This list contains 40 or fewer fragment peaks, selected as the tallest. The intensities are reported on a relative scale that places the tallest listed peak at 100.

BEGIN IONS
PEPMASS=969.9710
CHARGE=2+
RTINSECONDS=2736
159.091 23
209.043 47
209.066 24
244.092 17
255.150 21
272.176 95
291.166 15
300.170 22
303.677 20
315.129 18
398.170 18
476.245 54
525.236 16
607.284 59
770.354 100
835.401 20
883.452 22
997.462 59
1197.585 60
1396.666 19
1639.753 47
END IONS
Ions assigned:
159.091 → W immonium
244.092 → internal-DQ
272.176 → a2
291.166 → y3
300.170 → b2
315.129 → internal-DQA
476.245 → y6
525.236 → b4-H2O
607.284 → y7
770.354 → y8
883.452 → y9
997.462 → y10
1197.585 → y12
1396.666 → y14
1639.753 → y16
Putative peptide: WIDQAQSLNIYMGGASGK
Probability: 99%
Elemental formula: C85H131N23O27S
Monoisotopic mass: 1937.9305 Da
Precursor mass error: -1.6 ppm
Explained intensity: 81%
Cleavages seen: 9 of 17
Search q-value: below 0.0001
Neutral mass: 1937.927 Da
Order taken from the database: W1-I2, D3-Q4, A5-Q6, S7-L8, G13-A15, S16-K18

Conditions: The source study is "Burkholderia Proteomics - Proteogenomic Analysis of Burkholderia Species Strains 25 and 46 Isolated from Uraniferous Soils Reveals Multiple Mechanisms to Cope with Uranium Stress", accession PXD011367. Material from Burkholderia sp. H5.7(2011) was analysed. Digestion of the proteins employed trypsin. Spectrometer: Q Exactive.